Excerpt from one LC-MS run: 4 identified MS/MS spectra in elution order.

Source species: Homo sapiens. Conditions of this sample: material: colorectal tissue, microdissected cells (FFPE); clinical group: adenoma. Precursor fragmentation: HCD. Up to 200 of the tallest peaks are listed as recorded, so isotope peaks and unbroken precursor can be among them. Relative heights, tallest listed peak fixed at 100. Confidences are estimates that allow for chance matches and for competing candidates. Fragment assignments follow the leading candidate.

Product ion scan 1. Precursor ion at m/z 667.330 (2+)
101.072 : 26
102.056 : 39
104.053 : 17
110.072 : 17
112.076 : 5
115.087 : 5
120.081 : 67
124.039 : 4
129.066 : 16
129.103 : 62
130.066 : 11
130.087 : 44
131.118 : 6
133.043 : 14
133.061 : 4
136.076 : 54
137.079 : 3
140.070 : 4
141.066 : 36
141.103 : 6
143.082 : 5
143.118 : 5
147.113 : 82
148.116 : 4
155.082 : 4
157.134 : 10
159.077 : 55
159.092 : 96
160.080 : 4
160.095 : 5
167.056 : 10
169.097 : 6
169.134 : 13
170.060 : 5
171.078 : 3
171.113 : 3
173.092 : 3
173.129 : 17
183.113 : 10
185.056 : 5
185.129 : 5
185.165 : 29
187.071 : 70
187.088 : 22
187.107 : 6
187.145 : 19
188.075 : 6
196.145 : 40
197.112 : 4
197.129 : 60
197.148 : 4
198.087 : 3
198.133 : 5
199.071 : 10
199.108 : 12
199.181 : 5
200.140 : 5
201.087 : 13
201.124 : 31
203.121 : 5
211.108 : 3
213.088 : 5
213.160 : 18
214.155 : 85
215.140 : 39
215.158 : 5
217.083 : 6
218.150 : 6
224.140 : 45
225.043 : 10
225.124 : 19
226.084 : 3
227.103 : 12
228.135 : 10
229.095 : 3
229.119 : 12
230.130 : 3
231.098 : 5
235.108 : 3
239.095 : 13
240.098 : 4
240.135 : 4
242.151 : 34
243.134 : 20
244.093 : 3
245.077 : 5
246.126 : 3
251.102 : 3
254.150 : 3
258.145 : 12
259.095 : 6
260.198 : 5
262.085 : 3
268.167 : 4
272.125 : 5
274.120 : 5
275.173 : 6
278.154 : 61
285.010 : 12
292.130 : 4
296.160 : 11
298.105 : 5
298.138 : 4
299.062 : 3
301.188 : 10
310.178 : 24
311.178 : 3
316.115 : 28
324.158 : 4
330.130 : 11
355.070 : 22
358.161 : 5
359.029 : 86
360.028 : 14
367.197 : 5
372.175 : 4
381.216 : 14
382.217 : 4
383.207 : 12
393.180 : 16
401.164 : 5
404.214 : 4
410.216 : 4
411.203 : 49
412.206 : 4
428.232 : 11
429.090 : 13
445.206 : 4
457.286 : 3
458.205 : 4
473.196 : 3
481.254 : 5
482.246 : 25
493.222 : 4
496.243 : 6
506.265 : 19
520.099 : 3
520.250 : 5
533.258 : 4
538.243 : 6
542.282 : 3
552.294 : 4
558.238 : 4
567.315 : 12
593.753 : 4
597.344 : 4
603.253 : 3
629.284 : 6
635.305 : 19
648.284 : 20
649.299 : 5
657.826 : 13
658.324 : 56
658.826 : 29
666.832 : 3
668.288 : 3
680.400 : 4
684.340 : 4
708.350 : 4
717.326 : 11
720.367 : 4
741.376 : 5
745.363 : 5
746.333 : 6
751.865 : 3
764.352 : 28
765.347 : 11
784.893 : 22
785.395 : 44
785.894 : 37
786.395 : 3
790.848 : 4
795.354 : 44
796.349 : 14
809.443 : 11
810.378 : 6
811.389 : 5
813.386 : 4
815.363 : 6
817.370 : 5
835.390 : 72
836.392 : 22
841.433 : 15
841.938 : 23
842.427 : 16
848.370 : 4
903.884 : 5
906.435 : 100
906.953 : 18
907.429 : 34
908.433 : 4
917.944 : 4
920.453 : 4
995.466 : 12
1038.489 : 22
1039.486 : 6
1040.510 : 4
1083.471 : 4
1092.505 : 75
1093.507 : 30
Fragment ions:
| m/z | ion |
|---|---|
| 101.072 | a1 |
| 102.056 | imm. E |
| 104.053 | imm. M |
| 115.087 | int. AA-CO |
| 129.103 | y1-H2O |
| 130.087 | y1-NH3 |
| 143.082 | int. AA |
| 147.113 | y1 |
| 148.116 | y1 M+1 |
| 159.092 | imm. W |
| 160.095 | imm. W M+1 |
| 173.092 | int. AE-CO |
| 201.087 | int. AE |
| 201.124 | int. LD-CO |
| 214.155 | a2 |
| 215.140 | int. EL-CO |
| 215.158 | a2 M+1 |
| 224.140 | b2-H2O |
| 225.124 | b2-NH3 |
| 229.119 | int. LD |
| 231.098 | int. EE-CO |
| 242.151 | b2 |
| 243.134 | int. EL |
| 259.095 | int. EE |
| 272.125 | int. AAE |
| 278.154 | y2 |
| 330.130 | int. AEE |
| 358.161 | int. ELD |
| 372.175 | int. EEL |
| 393.180 | y3 |
| 410.216 | b3-H2O |
| 411.203 | b3-NH3 |
| 412.206 | b3-NH3 M+1 |
| 428.232 | b3 |
| 445.206 | y8-NH3++ |
| 458.205 | int. WAAE |
| 481.254 | b4-H2O |
| 482.246 | b4-NH3 |
| 506.265 | y4 |
| 538.243 | y9-NH3++ |
| 552.294 | b5-H2O |
| 635.305 | y5 |
| 658.324 | precursor-H2O++ |
| 658.826 | precursor-H2O++ M+1 |
| 764.352 | y6 |
| 810.378 | b7-H2O |
| 811.389 | b7-H2O M+1 |
| 835.390 | y7 |
| 836.392 | y7 M+1 |
| 906.435 | y8 |
| 1038.489 | b9-H2O |
| 1039.486 | b9-H2O M+1 |
| 1092.505 | y9 |
| 1093.507 | y9 M+1 |
Peptide: QLWAAEELDMK (almost certain)

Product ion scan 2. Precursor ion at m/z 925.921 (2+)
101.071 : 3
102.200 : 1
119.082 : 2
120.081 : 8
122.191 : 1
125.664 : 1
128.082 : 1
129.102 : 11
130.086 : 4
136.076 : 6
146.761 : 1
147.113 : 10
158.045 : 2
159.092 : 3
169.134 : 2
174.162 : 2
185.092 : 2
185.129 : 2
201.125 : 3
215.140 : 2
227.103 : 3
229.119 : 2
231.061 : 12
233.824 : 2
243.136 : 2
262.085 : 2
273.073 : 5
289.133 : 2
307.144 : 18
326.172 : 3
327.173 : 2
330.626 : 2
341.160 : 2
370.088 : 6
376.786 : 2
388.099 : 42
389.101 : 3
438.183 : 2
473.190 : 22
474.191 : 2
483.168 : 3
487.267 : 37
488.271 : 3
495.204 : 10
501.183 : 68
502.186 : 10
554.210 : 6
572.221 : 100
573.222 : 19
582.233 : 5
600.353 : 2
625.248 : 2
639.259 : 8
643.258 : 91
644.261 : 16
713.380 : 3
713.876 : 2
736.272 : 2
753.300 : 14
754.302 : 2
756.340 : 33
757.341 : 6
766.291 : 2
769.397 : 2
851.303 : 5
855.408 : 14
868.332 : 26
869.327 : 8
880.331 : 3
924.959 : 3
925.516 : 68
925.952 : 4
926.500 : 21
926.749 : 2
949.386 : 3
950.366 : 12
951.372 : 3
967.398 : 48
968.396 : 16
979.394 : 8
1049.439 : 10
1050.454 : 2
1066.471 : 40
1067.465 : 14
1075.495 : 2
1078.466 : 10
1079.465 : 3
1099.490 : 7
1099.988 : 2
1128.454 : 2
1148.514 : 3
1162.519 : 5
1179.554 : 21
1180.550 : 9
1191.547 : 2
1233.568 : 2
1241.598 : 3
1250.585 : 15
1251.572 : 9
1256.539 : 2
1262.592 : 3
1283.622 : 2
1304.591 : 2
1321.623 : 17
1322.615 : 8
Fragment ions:
| m/z | ion |
|---|---|
| 129.102 | y1-H2O |
| 130.086 | y1-NH3 |
| 147.113 | y1 |
| 158.045 | b1 |
| 289.133 | y2-H2O |
| 307.144 | y2 |
| 438.183 | y3 |
| 495.204 | y4 |
| 582.233 | y5 |
| 639.259 | y6 |
| 736.272 | y7-NH3 |
| 753.300 | y7 |
| 754.302 | y7 M+1 |
| 851.303 | y8-NH3 |
| 868.332 | y8 |
| 949.386 | y9-H2O |
| 950.366 | y9-NH3 |
| 951.372 | y9-NH3 M+1 |
| 967.398 | y9 |
| 968.396 | y9 M+1 |
| 1049.439 | y10-NH3 |
| 1066.471 | y10 |
| 1067.465 | y10 M+1 |
| 1162.519 | y11-NH3 |
| 1179.554 | y11 |
| 1180.550 | y11 M+1 |
| 1233.568 | y12-NH3 |
| 1250.585 | y12 |
| 1251.572 | b12-H2O |
Peptide: (ac)-DNELSALVVDNGSGMC(cam)K (almost certain)

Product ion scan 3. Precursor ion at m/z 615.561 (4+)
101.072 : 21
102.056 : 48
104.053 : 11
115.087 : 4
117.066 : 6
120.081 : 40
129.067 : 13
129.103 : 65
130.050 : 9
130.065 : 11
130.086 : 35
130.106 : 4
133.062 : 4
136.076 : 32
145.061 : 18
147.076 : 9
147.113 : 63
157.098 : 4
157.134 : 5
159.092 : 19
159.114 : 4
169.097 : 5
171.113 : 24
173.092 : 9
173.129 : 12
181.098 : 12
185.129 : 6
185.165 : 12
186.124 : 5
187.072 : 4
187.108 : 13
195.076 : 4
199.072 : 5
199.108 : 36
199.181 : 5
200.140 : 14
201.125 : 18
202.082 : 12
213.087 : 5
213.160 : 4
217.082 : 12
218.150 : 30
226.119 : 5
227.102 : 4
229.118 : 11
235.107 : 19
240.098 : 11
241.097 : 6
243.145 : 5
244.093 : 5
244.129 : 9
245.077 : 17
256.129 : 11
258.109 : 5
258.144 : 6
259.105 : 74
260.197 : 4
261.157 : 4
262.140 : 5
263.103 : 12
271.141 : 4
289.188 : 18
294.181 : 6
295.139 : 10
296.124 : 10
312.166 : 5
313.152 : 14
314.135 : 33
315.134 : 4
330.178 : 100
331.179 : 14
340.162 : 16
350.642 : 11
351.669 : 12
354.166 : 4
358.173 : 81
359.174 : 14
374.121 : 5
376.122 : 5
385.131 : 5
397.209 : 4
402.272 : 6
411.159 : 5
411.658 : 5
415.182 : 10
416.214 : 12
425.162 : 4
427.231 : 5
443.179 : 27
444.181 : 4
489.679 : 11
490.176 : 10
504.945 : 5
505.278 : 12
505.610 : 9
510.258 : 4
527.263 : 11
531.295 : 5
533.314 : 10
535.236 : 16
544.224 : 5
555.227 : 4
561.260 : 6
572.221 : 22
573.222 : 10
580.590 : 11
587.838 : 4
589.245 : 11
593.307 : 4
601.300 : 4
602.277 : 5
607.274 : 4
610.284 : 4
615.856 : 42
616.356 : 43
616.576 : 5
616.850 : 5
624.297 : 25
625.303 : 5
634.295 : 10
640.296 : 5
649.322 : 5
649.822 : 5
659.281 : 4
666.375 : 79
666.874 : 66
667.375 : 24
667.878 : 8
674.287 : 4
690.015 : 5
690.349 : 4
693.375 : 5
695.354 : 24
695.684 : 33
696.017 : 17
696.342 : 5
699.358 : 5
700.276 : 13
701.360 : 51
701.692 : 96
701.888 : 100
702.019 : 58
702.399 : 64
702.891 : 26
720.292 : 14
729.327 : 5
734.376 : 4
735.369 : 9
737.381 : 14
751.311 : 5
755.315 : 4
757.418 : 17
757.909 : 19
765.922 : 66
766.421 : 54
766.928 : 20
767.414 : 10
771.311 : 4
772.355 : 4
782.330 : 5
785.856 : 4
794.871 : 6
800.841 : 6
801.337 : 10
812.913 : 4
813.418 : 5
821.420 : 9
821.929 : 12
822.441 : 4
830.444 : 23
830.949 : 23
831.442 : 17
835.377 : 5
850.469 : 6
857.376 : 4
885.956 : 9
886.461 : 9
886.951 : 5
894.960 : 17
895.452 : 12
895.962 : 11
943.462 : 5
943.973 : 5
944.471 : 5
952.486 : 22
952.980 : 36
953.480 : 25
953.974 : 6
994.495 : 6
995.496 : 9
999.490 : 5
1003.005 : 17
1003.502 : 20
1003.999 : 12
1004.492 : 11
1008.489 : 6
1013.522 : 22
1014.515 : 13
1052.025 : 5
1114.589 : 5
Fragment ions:
| m/z | ion |
|---|---|
| 101.072 | imm. Q |
| 102.056 | imm. E |
| 104.053 | imm. M |
| 117.066 | a2 |
| 129.103 | y1-H2O |
| 130.086 | y1-NH3 |
| 145.061 | b2 |
| 147.113 | y1 |
| 200.140 | y2-H2O |
| 201.125 | y2-NH3 |
| 202.082 | b3 |
| 218.150 | y2 |
| 241.097 | b4-H2O |
| 259.105 | b4 |
| 271.141 | int. GGGV |
| 289.188 | y3 |
| 296.124 | int. PTD-H2O |
| 314.135 | int. PTD |
| 330.178 | a5 |
| 331.179 | a5 M+1 |
| 340.162 | b5-H2O |
| 358.173 | b5 |
| 359.174 | b5 M+1 |
| 374.121 | int. DEE |
| 402.272 | y4 |
| 443.179 | int. PTDE |
| 444.181 | int. PTDE M+1 |
| 533.314 | y5 |
| 572.221 | int. PTDEE |
| 573.222 | int. PTDEE M+1 |
| 666.375 | y12++ |
| 666.874 | y12++ M+1 |
| 667.375 | y12++ M+2 |
| 667.878 | y12++ M+3 |
| 693.375 | y13-NH3++ |
| 700.276 | int. PTDEEQ |
| 701.360 | y19+++ |
| 701.692 | y19+++ M+1 |
| 701.888 | y13++ |
| 734.376 | y20+++ |
| 765.922 | y14++ |
| 766.421 | y14++ M+1 |
| 766.928 | y14++ M+2 |
| 782.330 | b9-H2O |
| 821.929 | y15-NH3++ |
| 830.444 | y15++ |
| 830.949 | y15++ M+1 |
| 885.956 | y16-H2O++ |
| 886.461 | y16-H2O++ M+1 |
| 894.960 | y16++ |
| 943.462 | y17-H2O++ |
| 952.486 | y17++ |
| 952.980 | y17++ M+1 |
| 953.480 | y17++ M+2 |
| 953.974 | y17++ M+3 |
| 994.495 | y18-NH3++ |
| 1003.005 | y18++ |
| 1003.502 | y18++ M+1 |
| 1003.999 | y18++ M+2 |
| 1004.492 | y18++ M+3 |
Peptide: SGGGVPTDEEQATGLEREIMLAAK (almost certain)

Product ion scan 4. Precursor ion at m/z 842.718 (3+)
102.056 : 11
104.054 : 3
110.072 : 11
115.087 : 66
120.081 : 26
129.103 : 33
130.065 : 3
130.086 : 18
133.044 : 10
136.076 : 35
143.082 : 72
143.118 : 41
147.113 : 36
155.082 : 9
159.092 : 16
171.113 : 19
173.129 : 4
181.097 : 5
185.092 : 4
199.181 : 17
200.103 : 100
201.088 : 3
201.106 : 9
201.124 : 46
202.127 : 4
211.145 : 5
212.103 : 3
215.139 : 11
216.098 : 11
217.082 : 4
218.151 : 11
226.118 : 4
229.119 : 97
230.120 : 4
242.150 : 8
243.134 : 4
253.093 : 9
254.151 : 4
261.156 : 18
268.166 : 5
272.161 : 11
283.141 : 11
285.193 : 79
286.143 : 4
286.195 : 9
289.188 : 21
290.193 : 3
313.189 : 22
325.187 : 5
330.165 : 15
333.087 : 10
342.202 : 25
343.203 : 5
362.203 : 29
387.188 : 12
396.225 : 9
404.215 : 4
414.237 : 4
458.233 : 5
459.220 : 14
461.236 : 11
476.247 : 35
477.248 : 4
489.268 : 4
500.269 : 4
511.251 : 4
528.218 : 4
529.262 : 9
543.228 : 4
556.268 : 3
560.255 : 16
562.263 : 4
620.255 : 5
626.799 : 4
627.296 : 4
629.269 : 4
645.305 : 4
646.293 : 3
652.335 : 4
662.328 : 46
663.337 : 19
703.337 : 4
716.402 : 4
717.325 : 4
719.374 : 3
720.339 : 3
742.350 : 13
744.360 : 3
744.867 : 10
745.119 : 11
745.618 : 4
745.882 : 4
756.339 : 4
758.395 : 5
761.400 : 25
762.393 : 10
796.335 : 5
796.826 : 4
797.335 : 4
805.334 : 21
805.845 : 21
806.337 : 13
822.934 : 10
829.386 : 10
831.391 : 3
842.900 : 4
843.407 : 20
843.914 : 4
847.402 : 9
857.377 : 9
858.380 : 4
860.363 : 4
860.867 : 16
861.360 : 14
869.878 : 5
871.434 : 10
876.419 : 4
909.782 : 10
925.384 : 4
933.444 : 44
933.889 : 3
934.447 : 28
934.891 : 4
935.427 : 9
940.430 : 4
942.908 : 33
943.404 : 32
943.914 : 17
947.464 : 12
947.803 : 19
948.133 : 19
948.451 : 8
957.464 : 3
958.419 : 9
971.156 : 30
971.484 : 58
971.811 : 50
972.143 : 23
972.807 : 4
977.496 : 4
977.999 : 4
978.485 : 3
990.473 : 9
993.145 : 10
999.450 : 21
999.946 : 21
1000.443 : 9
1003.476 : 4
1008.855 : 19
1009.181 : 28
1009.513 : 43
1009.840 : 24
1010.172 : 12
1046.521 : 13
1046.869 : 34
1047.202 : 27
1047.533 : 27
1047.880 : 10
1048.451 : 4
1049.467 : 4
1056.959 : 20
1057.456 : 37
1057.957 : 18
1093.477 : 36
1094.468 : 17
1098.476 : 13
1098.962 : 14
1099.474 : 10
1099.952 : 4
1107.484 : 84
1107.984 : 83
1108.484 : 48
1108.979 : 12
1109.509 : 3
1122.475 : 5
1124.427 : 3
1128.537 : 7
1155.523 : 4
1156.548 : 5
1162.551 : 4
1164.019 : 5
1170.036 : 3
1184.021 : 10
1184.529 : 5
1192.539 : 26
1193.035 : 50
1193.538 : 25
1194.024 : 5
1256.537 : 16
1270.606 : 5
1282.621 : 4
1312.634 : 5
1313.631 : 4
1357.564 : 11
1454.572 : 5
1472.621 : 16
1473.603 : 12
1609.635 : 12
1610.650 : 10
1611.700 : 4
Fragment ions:
| m/z | ion |
|---|---|
| 110.072 | imm. H |
| 115.087 | a2 |
| 120.081 | imm. F |
| 129.103 | y1-H2O |
| 130.086 | y1-NH3 |
| 133.044 | imm. C(cam) |
| 136.076 | imm. Y |
| 143.082 | b2 |
| 143.118 | int. GL-CO |
| 147.113 | y1 |
| 159.092 | imm. W |
| 171.113 | int. GL |
| 200.103 | b3 |
| 201.106 | b3 M+1 |
| 201.124 | int. DI-CO |
| 202.127 | int. DI-CO M+1 |
| 215.139 | int. LT |
| 216.098 | int. NT |
| 217.082 | int. TD |
| 229.119 | int. DI |
| 230.120 | int. DI M+1 |
| 242.150 | int. AGL |
| 253.093 | int. HD |
| 254.151 | int. GLT-H2O |
| 261.156 | y2 |
| 272.161 | int. GLT |
| 285.193 | a4 |
| 286.195 | a4 M+1 |
| 313.189 | b4 |
| 330.165 | int. LTD |
| 333.087 | int. C(cam)GD |
| 362.203 | y3 |
| 387.188 | int. GLTD |
| 396.225 | b5-H2O |
| 414.237 | b5 |
| 458.233 | y4-H2O |
| 459.220 | y4-NH3 |
| 476.247 | y4 |
| 477.248 | y4 M+1 |
| 511.251 | b6-H2O |
| 528.218 | int. FQHD |
| 529.262 | b6 |
| 620.255 | y10-NH3++ |
| 626.799 | b12-H2O++ |
| 627.296 | b12-H2O++ M+1 |
| 645.305 | y5-NH3 |
| 662.328 | y5 |
| 663.337 | y5 M+1 |
| 744.360 | y6-NH3 |
| 761.400 | y6 |
| 796.335 | y13-H2O++ |
| 796.826 | y13-NH3++ |
| 797.335 | y13-NH3++ M+1 |
| 805.334 | y13++ |
| 860.363 | y14-H2O++ |
| 876.419 | y7 |
| 933.444 | y8 |
| 933.889 | y15-H2O++ |
| 934.447 | y8 M+1 |
| 942.908 | y15++ |
| 943.404 | y15++ M+1 |
| 943.914 | y15++ M+2 |
| 999.450 | y16++ |
| 999.946 | y16++ M+1 |
| 1000.443 | y16++ M+2 |
| 1048.451 | y17-NH3++ |
| 1056.959 | y17++ |
| 1057.456 | y17++ M+1 |
| 1057.957 | y17++ M+2 |
| 1093.477 | y9 |
| 1098.476 | y18-H2O++ |
| 1098.962 | y18-NH3++ |
| 1107.484 | y18++ |
| 1107.984 | y18++ M+1 |
| 1108.484 | y18++ M+2 |
| 1108.979 | y18++ M+3 |
| 1155.523 | y19-NH3++ |
| 1164.019 | y19++ |
| 1184.021 | y20-NH3++ |
| 1184.529 | y20-NH3++ M+1 |
| 1192.539 | y20++ |
| 1193.035 | y20++ M+1 |
| 1193.538 | y20++ M+2 |
| 1256.537 | y10 |
| 1270.606 | b12 |
| 1472.621 | y12 |
Peptide: AAGLTDIFQHDTYC(cam)GDVWNTNK (almost certain)